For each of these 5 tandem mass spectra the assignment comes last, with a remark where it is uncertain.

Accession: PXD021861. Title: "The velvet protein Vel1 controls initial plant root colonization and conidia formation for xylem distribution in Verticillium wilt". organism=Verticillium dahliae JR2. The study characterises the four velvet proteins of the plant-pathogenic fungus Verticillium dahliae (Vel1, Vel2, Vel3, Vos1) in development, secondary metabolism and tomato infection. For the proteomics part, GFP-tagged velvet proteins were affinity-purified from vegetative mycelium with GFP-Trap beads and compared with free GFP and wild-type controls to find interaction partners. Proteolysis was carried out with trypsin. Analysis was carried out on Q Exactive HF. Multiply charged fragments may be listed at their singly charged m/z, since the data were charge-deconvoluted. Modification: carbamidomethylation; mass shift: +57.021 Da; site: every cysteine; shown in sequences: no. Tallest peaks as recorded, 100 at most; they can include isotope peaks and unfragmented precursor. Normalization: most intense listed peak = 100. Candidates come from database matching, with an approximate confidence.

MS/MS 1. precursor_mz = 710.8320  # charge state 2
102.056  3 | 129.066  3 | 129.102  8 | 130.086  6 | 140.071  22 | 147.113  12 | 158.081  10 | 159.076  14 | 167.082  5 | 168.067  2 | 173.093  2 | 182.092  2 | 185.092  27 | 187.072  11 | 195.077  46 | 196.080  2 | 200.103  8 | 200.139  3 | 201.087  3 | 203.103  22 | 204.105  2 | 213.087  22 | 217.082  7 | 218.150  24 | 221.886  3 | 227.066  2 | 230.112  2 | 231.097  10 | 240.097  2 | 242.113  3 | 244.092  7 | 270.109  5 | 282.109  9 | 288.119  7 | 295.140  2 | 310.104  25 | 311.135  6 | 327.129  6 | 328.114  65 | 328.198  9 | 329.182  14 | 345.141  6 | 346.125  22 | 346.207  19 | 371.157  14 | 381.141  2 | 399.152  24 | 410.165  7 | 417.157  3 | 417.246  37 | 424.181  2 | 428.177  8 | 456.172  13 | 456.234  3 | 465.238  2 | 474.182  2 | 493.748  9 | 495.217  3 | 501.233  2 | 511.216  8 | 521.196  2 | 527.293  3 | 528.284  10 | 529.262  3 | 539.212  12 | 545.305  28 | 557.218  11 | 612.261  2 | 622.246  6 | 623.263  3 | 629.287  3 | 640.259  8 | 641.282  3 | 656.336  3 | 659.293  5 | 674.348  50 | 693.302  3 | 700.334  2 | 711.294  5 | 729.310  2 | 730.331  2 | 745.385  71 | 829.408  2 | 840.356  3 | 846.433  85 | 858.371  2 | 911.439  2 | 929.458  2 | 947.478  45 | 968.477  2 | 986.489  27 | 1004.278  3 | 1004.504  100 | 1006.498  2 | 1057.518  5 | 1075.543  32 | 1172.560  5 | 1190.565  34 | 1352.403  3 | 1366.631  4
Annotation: 147.11 (y1 +K), 218.15 (y2 +A), 346.21 (y3 +Q), 417.25 (y4 +A), 545.31 (y5 +Q), 674.35 (y6 +E), 745.39 (y7 +A), 846.43 (y8 +T), 947.48 (y9 +T), 1004.50 (y10 +G), 1075.54 (y11 +A), 1190.57 (y12 +D), 231.10 (b2 +ET), 346.13 (b3 +D), 474.18 (b5 +AG), 129.10 (y1-18), 130.09 (y1-17), 200.14 (y2-18), 328.20 (y3-18), 329.18 (y3-17), 656.34 (y6-18), 829.41 (y8-17), 465.24 (y9-18^2), 986.49 (y10-18), 493.75 (y10-18^2), 1172.56 (y12-18), 213.09 (b2-18), 328.11 (b3-18), 399.15 (b4-18), 456.17 (b5-18), 557.22 (b6-18), 729.31 (b8-18), 102.06 (a1), 203.10 (a2), 129.07 (int AG), 159.08 (int GT), 173.09 (int TA), 187.07 (int DA), 200.10 (int QA), 201.09 (int AE), 217.08 (int TD), 230.11 (int AGT), 244.09 (int DAG), 270.11 (int TDA-18), 288.12 (int TDA), 345.14 (int TDAG), 204.11 (a2 iso1)
ID: ETDAGTTAEQAQAK, probability 0.99
Theoretical neutral mass: 1419.6478 Da | Backbone bonds with an ion: 12 of 13 | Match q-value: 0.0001 | Organism: Verticillium dahliae

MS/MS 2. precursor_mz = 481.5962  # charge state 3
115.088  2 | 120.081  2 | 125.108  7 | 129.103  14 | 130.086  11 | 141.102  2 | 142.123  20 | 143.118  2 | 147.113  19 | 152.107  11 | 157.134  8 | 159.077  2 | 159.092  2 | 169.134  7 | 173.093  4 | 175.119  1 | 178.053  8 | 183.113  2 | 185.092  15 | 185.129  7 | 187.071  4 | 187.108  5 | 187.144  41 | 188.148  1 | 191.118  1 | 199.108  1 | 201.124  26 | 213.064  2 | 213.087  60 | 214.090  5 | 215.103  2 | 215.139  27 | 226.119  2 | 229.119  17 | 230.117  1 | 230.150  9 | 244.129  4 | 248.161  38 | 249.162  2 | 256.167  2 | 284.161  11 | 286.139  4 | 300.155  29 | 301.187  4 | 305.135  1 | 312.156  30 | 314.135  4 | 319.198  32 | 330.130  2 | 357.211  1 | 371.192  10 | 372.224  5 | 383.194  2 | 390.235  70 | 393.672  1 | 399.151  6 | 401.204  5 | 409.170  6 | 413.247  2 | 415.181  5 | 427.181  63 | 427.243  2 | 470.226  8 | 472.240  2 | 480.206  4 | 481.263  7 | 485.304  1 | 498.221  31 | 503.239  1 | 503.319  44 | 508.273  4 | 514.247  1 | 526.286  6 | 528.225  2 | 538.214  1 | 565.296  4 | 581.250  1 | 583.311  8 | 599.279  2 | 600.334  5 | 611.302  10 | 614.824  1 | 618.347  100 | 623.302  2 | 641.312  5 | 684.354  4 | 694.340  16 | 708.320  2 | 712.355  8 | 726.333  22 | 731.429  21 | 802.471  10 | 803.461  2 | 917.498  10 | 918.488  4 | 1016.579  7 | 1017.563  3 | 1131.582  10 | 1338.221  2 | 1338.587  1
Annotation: 147.11 (y1 +K), 248.16 (y2 +T), 319.20 (y3 +A), 390.24 (y4 +A), 503.32 (y5 +I), 618.35 (y6 +D), 731.43 (y7 +L), 802.47 (y8 +A), 917.50 (y9 +D), 1016.58 (y10 +V), 1131.58 (y11 +D), 614.82 (y12^2 +P), 215.14 (b2 +LT), 526.29 (b5 +PDV), 641.31 (b6 +D), 712.36 (b7 +A), 129.10 (y1-18), 130.09 (y1-17), 230.15 (y2-18), 301.19 (y3-18), 372.22 (y4-18), 187.11 (y4-17^2), 485.30 (y5-18), 600.33 (y6-18), 357.21 (y7-18^2), 508.27 (b5-18), 623.30 (b6-18), 694.34 (b7-18), 187.14 (a2), 684.35 (a7), 157.13 (int AL-28), 159.08 (int DA-28), 173.09 (int AT), 185.09 (int PD-28), 185.13 (int AL), 187.07 (int DA), 199.11 (int TP), 201.12 (int LD-28), 213.09 (int PD), 215.10 (int DV), 226.12 (int AAT-18), 229.12 (int LD), 244.13 (int AAT), 256.17 (int IAA), 286.14 (int VDA), 300.16 (int DAL), 312.16 (int PDV), 314.14 (int TPD), 330.13 (int DVD), 371.19 (int DIAA), 415.18 (int DALD), 427.18 (int PDVD), 498.22 (int PDVDA), 611.30 (int PDVDAL), 188.15 (a2 iso1), 214.09 (int PD iso1), 249.16 (y2 iso1)
ID: LTPDVDALDIAATK, probability 0.99
Theoretical neutral mass: 1441.7664 Da | Backbone bonds with an ion: 12 of 13 | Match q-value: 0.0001 | Organism: Verticillium dahliae

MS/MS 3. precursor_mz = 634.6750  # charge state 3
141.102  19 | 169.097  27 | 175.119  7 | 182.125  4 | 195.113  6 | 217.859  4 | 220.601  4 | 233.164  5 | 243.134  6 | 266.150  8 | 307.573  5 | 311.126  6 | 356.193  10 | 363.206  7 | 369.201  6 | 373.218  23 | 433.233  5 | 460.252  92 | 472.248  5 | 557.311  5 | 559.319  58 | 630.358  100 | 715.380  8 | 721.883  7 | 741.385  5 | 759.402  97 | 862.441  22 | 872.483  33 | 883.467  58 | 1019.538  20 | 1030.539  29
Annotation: 175.12 (y1 +R), 373.22 (y3 +PT), 559.32 (y5 +VS), 630.36 (y6 +A), 759.40 (y7 +E), 872.48 (y8 +L), 1019.54 (y9 +F), 721.88 (y13^2), 169.10 (b2 +AP), 266.15 (b3 +P), 363.21 (b4 +P), 460.25 (b5 +P), 557.31 (b6 +P), 883.47 (b9 +PTQ), 1030.54 (b10 +F), 356.19 (y3-17), 741.39 (y7-18), 141.10 (a2), 195.11 (int PP), 243.13 (int LE)
ID: APPPPPPTQFLEAVSPTR, probability 0.99
Theoretical neutral mass: 1901.0047 Da | Backbone bonds with an ion: 12 of 17 | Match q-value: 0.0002 | Organism: Verticillium dahliae

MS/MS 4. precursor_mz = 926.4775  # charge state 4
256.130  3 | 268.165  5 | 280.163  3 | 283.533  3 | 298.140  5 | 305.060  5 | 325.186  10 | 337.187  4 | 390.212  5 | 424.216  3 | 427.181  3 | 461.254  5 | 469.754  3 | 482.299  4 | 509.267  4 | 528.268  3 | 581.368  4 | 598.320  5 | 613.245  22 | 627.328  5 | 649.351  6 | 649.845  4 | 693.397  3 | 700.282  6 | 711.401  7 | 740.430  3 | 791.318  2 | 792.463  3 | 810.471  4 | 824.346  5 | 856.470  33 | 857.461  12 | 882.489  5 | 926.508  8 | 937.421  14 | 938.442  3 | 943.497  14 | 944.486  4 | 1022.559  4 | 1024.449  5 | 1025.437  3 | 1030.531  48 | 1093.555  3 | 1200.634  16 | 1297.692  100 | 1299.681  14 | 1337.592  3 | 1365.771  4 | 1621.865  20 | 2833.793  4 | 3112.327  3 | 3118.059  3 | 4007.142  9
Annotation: 390.21 (y3 +GWK), 461.25 (y4 +A), 856.47 (y8), 943.50 (y9 +S), 1030.53 (y10 +S), 1200.63 (y12 +GI), 1297.69 (y13 +P), 649.35 (y13^2), 1621.87 (y16 +PNL), 598.32 (b7), 711.40 (b8 +I), 810.47 (b9 +V), 693.40 (b8-18), 792.46 (b9-18), 1022.56 (b11-18), 256.13 (int SAP), 268.17 (int LPG), 298.14 (int PAE), 325.19 (int PNL), 427.18 (int PAEE), 482.30 (int PGTLI), 581.37 (int PGTLIV), 613.25 (int PAEEAD)
ID: ASAPGTLIVTEATGISPAEEADPNLPGISSPAQVAGWK, probability 0.90
Theoretical neutral mass: 3701.8788 Da | Backbone bonds with an ion: 11 of 37 | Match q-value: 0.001

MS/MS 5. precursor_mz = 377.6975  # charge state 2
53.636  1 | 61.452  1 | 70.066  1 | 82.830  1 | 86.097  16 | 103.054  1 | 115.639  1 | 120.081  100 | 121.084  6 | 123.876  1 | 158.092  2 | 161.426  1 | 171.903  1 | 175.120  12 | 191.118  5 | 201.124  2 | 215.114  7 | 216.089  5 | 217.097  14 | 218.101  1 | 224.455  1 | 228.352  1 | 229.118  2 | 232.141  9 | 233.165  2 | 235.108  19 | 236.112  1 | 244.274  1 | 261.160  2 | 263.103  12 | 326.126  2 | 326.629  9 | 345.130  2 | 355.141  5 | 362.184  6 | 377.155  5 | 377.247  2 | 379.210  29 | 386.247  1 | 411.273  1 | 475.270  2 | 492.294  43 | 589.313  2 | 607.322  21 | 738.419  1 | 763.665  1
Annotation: -
ID: unassigned